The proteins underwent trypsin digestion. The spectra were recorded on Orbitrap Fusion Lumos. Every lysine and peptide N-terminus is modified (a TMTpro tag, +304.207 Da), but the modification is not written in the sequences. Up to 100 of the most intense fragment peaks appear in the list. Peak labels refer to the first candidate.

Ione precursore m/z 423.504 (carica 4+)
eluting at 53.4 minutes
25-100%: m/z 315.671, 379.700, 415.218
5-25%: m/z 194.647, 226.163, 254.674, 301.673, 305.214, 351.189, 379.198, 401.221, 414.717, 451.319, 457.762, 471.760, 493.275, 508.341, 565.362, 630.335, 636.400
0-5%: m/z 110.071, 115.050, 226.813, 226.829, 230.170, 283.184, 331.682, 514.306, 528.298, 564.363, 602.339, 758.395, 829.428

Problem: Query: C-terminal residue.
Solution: The residue is lysine (K).

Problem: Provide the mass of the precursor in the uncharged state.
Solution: 1689.987 Da, obtained as 4 × (m/z − 1.00728).

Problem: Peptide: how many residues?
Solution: The peptide is 12 residues long.

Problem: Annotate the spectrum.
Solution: immonium H 110.071, internal GG 115.050, y1++ 226.163, y2++ 254.674, y3++ 283.184, tag ion 305.214, b3++ 315.671, b4++ 351.189, b5++ 379.700, b6++ 415.218, y1 451.319, b7++ 471.760, b2 493.275, y2 508.341, b8++ 528.298, y3 565.362, a3 602.339, b3 630.335, y4 636.400, b5 758.395, b6 829.428

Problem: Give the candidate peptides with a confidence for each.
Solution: MGHAGAIIAGGK
Match probability: 99%

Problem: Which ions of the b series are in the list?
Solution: b2, b3, b4, b5, b6, b7 and b8.

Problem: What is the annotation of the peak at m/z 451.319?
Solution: m/z 451.319 is due to y1, that is, the last residue (K), charge 1+.

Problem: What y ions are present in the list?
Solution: y1, y2, y3 and y4.

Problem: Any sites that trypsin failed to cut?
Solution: Missed sites: 0.